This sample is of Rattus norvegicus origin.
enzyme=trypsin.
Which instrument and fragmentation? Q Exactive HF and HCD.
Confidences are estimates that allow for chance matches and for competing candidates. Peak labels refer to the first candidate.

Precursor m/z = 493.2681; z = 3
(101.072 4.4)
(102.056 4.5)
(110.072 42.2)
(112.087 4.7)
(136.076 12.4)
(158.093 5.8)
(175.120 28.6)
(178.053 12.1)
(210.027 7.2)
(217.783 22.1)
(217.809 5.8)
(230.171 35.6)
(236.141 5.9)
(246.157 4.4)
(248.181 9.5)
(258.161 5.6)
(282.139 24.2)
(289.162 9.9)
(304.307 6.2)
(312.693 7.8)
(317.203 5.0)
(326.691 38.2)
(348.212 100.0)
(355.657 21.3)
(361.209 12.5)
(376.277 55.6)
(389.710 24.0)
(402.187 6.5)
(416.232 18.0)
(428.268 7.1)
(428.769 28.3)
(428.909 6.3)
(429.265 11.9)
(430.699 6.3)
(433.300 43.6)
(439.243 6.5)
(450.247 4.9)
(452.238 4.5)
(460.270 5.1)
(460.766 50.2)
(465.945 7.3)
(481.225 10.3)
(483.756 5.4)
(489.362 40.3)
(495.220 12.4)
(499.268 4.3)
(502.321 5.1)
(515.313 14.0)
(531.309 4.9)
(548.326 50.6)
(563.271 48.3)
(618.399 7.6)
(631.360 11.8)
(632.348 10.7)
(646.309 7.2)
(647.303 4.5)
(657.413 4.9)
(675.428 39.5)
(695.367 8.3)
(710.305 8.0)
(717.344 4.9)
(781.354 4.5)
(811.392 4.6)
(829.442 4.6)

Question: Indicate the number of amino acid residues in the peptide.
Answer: Length: 8 residues.

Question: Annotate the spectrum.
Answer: 376.277 -> y1 +K(tmt) | 489.362 -> y2 +L | 618.399 -> y3 +E | 675.428 -> y4 +G | 515.313 -> b2 +(tmt)-ER | 258.161 -> b2^2+ | 326.691 -> b3^2+ +H | 402.187 -> b4^2+ +C(triox) | 430.699 -> b5^2+ +G | 495.220 -> b6^2+ +E | 657.413 -> y4-H2O | 102.056 -> immonium E | 110.072 -> immonium H | 112.087 -> immonium R-NH3 | 230.171 -> tag ion

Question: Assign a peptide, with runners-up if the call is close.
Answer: (tmt)-ERHC(triox)GELK(tmt)
Confidence: 90%

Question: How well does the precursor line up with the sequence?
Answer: The error is +4.3 ppm, given a calculated m/z of 493.2660.

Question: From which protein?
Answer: Tumor protein D54 (Tpd52l2, Q6PCT3), residues 71 to 78.

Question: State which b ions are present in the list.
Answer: b2, b3, b4, b5 and b6.

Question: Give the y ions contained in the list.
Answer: y1, y2, y3 and y4.